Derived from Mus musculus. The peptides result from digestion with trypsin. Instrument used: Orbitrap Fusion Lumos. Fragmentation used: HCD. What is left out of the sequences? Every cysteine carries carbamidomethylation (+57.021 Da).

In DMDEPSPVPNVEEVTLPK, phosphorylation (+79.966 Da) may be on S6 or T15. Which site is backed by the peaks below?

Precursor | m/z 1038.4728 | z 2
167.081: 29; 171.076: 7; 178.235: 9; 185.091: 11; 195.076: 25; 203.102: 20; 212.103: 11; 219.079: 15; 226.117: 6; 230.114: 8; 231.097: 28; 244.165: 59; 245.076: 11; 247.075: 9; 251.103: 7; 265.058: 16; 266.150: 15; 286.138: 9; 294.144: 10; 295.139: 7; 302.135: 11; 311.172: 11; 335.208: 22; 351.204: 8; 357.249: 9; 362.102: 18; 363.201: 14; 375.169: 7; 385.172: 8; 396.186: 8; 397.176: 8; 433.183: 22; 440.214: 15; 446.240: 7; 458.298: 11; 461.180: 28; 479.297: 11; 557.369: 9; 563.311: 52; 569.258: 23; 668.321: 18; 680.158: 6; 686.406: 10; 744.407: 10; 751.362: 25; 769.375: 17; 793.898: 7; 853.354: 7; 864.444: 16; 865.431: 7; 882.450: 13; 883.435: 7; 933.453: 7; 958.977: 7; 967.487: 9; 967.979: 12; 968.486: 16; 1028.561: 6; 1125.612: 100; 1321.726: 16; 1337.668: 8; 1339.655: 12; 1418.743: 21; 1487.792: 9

Checked against y10++ at 563.311, y10 at 1125.612 and y12 at 1321.726: S6 fits, no fit for T15. The modification resides on S6; written in full, DMDEPS[Phospho]PVPNVEEVTLPK.

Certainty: 90%
Fragment matches: 244.165 is y2, 357.249 is y3, 458.298 is y4, 557.369 is y5, 686.406 is y6, 1028.561 is y9, 1125.612 is y10, 563.311 is y10++, 1321.726 is y12, 247.075 is b2, 362.102 is b3, 744.407 is y14-H3PO4++, 219.079 is a2, 311.172 is internal VPN, 440.214 is internal PNVE, 461.180 is internal PS[Phospho]PV, 569.258 is internal PNVEE, 668.321 is internal PNVEEV